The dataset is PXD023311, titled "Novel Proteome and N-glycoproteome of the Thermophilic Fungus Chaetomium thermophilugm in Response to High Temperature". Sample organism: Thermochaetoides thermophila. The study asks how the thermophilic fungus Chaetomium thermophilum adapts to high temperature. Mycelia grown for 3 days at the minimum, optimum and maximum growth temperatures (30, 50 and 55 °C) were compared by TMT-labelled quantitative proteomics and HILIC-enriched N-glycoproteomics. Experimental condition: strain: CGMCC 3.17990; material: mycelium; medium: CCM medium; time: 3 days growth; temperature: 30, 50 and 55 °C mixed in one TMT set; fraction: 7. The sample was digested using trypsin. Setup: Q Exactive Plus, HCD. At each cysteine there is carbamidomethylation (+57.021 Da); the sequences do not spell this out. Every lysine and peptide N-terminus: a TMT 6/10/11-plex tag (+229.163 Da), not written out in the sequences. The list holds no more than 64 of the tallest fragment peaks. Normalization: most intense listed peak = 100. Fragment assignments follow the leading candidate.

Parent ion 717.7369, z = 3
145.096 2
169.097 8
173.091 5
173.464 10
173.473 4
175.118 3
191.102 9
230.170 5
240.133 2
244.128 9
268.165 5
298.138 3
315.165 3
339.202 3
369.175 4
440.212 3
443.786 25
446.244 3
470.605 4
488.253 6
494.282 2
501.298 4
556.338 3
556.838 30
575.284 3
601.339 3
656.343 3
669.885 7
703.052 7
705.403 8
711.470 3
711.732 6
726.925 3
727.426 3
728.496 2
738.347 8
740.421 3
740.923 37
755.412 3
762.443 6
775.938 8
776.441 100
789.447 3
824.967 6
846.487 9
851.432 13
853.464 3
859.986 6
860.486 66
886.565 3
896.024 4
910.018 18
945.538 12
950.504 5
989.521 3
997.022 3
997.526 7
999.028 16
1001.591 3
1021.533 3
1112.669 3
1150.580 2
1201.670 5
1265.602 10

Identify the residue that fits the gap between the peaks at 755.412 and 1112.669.
The gap amounts to 357.257; the matching residue is lysine (K) with a TMT 6/10/11-plex tag at residue mass 357.258.

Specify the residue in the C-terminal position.
Alanine [A].

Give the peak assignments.
int PA: 169.097
y2-H2O: 173.091
y2: 191.102
tag ion: 230.170
int AAP: 240.133
y3-H2O: 244.128
int PAV: 268.165
int EPA: 298.138
y4-H2O: 315.165
int APAV: 339.202
int PEAA: 369.175
int PEAAA: 440.212
b2: 488.253
b6^2: 556.838
b4: 656.343
b8^2: 669.885
b9^2: 705.403
p-H2O^3: 711.732
b10^2: 740.923
b5: 755.412
b11^2: 776.441
b12^2: 824.967
b13^2: 860.486
b14^2: 910.018
b15^2: 945.538
y12-H2O: 1021.533
b6: 1112.669

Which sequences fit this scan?
#1 EEPAVKPEAAAPAVAATA, confident
Probably co-isolated: TDEYLVAEDGTPVKR/3 at m/z 717.73, with y1 175.118, b2 446.244, b3 575.284, y4 728.496, b4 738.347, b5 851.432, y6 886.565, b6 950.504, y7 1001.591, b8 1150.580, y9 1201.670, b9 1265.602